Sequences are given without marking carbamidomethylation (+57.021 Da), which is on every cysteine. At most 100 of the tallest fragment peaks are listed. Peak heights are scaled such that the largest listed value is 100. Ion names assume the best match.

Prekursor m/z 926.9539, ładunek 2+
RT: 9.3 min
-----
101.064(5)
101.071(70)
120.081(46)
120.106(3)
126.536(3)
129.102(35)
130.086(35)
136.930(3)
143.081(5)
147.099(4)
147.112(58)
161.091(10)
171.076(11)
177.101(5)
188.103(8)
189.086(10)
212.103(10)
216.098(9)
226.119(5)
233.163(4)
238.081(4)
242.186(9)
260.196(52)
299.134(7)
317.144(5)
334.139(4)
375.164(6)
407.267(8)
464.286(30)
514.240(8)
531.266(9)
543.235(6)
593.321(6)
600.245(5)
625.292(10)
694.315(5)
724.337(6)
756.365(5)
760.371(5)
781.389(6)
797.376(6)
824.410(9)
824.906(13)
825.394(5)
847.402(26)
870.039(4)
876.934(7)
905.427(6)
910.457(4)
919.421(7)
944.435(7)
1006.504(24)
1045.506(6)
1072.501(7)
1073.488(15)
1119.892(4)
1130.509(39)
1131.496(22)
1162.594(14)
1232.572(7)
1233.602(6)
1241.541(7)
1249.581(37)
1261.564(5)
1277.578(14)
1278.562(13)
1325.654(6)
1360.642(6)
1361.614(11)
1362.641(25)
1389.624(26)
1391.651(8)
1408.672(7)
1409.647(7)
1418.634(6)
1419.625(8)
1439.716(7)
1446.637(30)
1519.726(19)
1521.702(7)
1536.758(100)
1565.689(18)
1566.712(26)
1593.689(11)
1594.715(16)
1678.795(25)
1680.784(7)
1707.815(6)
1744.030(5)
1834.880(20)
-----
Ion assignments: 147.112 [y_1 +K], 260.196 [y_2 +L], 407.267 [y_3 +F], 464.286 [y_4 +G], 593.321 [y_5 +E], 781.389 [y_7 +GM], 1006.504 [y_9 +PQ], 1162.594 [y_10 +R], 1325.654 [y_11 +Y], 1439.716 [y_12 +N], 1536.758 [y_13 +P], 189.086 [b_2 +TS], 317.144 [b_3 +Q], 847.402 [b_7], 1072.501 [b_9 +PQ], 1389.624 [b_12 +GME], 1446.637 [b_13 +G], 1593.689 [b_14 +F], 129.102 [y_1-H2O], 130.086 [y_1-NH3], 242.186 [y_2-H2O], 1519.726 [y_13-NH3], 760.371 [y_13-NH3++], 824.410 [y_14-NH3++], 171.076 [b_2-H2O], 299.134 [b_3-H2O], 161.091 [a_2], 1361.614 [a_12], 1418.634 [a_13], 188.103 [SQ-CO internal], 212.103 [PN internal], 216.098 [SQ internal], 226.119 [QP internal], 334.139 [EGF internal], 375.164 [PNY internal], 531.266 [PNYR internal], 600.245 [PQGMEG internal], 101.071 [imm Q], 120.081 [imm F], 824.906 [y_14-NH3++ isotope], 1419.625 [a_13 isotope]
Proposed peptide: TSQPNYRPQGMEGFLK, 0.99
Elemental formula: C81H125N23O25S
Calculated mass: 1851.8938 Da
Precursor error: -0.3 ppm
Share of listed intensity explained: 62%
Cleavages seen: 12 of 15
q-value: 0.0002
Order not shown by the fragments: T1-S2, P8-Q9, G10-M11

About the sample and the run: Protein digestion was performed with trypsin. The spectra were recorded on Orbitrap Fusion Lumos.